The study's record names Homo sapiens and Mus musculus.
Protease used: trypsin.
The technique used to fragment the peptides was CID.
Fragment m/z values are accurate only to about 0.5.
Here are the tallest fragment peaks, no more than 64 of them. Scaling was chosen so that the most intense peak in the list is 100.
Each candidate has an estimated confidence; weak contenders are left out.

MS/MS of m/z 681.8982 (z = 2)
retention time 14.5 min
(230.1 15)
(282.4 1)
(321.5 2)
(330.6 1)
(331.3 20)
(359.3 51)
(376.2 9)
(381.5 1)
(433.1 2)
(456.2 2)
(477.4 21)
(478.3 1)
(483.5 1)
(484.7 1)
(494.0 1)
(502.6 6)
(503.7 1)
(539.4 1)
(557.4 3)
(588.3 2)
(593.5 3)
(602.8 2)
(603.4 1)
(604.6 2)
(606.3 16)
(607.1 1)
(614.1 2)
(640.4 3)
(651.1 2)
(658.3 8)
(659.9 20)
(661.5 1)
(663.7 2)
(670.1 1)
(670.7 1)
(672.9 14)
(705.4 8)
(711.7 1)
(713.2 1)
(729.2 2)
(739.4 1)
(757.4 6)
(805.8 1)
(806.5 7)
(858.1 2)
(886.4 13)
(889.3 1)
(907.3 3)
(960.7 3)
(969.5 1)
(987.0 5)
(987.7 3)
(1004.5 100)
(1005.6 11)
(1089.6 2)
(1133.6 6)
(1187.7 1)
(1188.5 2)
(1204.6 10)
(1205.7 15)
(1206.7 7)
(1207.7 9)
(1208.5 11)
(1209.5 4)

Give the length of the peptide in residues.
Number of residues: 8.

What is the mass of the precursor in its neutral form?
Mass (neutral) 1361.782 Da, computed as (m/z − 1.00728) × 2.

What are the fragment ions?
376.2 is y1, 477.4 is y2, 606.3 is y3, 705.4 is y4, 806.5 is y5, 1004.5 is y7, 502.6 is y7(2+), 359.3 is b1, 557.4 is b3, 658.3 is b4, 757.4 is b5, 886.4 is b6, 588.3 is y3-H2O, 640.4 is b4-H2O, 331.3 is a1, 672.9 is p-H2O(2+), 478.3 is y2 13C, 607.1 is y3 13C, 1005.6 is y7 13C

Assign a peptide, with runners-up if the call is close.
  [TMT6plex]-EPTTVETK[TMT6plex] (prob. 99%)

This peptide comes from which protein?
E3 ubiquitin-protein ligase makorin-1 (Mkrn1, Q9QXP6, Mus musculus), residues 203 to 210.